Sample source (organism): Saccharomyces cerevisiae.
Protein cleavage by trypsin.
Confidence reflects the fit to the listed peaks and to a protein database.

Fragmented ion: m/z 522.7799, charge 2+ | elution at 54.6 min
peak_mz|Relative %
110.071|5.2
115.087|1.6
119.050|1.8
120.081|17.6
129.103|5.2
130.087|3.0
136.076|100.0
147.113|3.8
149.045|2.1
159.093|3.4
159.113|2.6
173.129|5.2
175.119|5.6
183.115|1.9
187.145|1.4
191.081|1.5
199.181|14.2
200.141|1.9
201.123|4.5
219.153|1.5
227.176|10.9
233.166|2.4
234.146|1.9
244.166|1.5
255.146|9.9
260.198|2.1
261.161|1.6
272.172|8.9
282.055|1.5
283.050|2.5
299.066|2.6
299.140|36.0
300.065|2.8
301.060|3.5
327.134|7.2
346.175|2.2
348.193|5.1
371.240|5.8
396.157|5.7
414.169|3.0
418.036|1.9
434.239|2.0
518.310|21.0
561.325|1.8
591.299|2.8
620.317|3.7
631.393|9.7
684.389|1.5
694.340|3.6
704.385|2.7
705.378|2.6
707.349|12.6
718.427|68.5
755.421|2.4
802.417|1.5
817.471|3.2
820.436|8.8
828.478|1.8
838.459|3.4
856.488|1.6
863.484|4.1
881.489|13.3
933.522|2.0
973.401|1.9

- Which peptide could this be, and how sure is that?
  YYSLFVPR [very strong, 99%]

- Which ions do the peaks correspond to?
  y1 at 175.119, y2 at 272.172, y3 at 371.240, y4 at 518.310, y5 at 631.393, y6 at 718.427, y7 at 881.489, b2 at 327.134, b3 at 414.169, y2-17 at 255.146, y7-18 at 863.484, b3-18 at 396.157, a2 at 299.140, int. SL-28 at 173.129, int. SL-18 at 183.115, int. SL at 201.123, int. LF-28 at 233.166, int. LF at 261.161, int. SLF at 348.193, F immonium at 120.081, Y immonium at 136.076

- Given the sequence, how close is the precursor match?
  The computed m/z is 522.7793; the error is therefore +1.2 ppm.

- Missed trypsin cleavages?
  Missed sites: 0.

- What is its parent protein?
  Protein FMP27, mitochondrial (FMP27, Q06179), residues 1358 to 1365.

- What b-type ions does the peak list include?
  b2 and b3.